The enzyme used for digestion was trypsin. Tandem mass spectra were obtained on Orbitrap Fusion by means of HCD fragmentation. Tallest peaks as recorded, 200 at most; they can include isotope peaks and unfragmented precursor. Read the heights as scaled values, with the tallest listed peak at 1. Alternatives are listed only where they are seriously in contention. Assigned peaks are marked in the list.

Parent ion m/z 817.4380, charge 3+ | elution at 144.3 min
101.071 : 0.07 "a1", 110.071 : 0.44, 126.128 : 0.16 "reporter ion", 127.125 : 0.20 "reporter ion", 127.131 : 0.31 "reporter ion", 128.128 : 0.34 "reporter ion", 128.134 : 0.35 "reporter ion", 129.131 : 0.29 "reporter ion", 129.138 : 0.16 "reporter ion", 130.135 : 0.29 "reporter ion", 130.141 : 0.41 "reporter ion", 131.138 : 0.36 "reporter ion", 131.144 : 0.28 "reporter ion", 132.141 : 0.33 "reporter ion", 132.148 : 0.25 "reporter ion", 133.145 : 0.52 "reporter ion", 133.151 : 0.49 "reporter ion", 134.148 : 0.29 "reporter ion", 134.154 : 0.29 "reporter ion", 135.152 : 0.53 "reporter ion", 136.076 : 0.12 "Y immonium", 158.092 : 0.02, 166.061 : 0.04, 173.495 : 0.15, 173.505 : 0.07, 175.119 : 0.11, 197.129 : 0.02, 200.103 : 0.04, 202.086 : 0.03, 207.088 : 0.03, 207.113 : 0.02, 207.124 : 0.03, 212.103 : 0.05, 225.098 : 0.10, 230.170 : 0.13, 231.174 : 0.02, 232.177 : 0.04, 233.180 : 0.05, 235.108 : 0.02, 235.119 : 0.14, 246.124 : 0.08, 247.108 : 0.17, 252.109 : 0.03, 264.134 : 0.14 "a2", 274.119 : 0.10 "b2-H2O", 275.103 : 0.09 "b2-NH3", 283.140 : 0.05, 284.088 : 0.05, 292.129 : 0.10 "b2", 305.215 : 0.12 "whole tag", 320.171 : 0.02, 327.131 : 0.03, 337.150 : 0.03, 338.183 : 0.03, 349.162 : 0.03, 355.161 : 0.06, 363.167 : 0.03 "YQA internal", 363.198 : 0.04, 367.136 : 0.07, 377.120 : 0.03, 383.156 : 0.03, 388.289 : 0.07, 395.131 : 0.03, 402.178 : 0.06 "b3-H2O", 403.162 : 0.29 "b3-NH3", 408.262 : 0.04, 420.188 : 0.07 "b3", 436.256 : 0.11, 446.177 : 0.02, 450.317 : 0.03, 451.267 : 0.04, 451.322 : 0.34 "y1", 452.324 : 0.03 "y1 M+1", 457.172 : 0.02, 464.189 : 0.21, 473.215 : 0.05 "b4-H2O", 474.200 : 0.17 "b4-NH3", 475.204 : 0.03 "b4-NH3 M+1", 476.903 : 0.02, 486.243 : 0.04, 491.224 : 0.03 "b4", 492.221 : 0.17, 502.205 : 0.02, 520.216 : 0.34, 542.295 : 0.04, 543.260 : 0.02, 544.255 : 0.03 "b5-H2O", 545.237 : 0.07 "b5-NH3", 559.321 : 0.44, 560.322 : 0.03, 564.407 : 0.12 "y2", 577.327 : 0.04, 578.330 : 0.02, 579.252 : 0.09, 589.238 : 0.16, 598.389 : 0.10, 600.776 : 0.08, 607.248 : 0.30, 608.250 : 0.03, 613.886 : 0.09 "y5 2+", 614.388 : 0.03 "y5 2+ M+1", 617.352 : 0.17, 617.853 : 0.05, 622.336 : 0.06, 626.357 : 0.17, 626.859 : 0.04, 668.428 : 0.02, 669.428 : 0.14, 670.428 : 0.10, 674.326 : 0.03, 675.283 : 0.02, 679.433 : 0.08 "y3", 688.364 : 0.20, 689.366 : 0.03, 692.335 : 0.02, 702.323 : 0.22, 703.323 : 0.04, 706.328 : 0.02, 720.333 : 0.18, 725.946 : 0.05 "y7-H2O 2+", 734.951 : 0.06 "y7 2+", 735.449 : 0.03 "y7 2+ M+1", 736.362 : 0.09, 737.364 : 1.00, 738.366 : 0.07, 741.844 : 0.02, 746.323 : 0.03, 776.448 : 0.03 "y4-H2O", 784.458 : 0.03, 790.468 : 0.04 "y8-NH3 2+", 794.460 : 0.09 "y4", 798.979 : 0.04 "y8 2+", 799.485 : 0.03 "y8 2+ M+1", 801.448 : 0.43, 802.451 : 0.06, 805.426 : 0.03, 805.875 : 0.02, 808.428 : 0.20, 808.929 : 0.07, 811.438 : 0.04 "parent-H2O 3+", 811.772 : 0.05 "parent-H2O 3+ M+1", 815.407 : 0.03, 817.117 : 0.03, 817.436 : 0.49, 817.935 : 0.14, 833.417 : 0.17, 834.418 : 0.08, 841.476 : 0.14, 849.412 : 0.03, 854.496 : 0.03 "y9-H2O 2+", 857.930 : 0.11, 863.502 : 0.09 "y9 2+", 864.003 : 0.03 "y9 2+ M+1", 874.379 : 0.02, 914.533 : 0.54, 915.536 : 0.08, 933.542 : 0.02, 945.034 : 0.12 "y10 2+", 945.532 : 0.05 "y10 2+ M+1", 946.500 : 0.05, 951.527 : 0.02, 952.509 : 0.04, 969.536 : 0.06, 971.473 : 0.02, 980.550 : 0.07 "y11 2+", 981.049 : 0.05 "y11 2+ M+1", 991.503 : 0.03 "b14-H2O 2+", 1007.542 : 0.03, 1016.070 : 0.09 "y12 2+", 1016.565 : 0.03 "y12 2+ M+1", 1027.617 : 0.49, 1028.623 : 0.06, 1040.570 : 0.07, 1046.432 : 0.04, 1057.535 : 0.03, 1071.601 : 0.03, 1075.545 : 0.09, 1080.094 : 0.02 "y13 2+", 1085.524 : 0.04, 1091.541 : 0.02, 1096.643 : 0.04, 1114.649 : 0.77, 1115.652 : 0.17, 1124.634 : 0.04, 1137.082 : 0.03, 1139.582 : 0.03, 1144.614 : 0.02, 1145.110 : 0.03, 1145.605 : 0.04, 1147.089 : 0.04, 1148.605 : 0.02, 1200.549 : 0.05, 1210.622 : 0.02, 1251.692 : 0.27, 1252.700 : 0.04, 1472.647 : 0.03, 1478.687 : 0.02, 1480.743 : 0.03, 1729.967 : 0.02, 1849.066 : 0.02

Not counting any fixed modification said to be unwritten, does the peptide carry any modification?
Yes, it has a TMTpro tag on K11 and a TMTpro tag on K15.

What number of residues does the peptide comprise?
15 residues.

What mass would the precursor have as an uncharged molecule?
In daltons, 2449.292, from (m/z − 1.00728) × 3.

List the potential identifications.
QYQAAYEQELK[TMTpro]DDLK[TMTpro] (prob. 99%)

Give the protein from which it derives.
Annexin A3 (Anxa3, O35639), residues 59 to 73.

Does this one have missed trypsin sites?
Count: 1. Location: after K11.

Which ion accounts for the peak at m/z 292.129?
Ion: b2. m/z: 292.129. Corresponds to the first 2 residues (QY), charge 1+.